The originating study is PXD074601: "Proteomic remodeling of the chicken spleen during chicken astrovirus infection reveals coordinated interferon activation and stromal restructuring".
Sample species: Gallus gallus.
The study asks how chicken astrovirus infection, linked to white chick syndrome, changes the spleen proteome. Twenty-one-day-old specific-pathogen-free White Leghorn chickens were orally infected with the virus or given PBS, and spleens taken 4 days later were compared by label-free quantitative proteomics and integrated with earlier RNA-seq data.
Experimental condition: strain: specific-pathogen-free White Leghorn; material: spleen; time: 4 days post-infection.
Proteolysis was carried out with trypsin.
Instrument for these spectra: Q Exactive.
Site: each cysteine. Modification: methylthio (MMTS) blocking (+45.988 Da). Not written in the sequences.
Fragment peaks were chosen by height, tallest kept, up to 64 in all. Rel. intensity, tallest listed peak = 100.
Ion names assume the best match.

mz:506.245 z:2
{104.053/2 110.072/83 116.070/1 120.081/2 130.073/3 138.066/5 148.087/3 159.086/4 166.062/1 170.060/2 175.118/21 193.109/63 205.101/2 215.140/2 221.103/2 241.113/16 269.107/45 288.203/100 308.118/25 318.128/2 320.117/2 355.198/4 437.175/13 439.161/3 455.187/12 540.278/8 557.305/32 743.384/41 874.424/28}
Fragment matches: y(1) +R (175.12), y(2) +I (288.20), y(5) +PGD (557.31), y(6) +W (743.38), y(7) +M (874.42), b(2) +HM (269.11), b(3) +W (455.19), y(5)-NH3 (540.28), b(3)-H2O (437.18), a(2) (241.11), int MW (318.13), imm(M) (104.05), imm(H) (110.07)
Peptide call: HMWPGDIR
ID confidence: very strong, 99%
Modified residues: none
Formula: C45H66N14O11S
Theoretical neutral mass: 1010.4756 Da
Intensity explained: 77%
Backbone bonds with an ion: 5 of 7
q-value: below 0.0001
Measured neutral mass: 1010.475 Da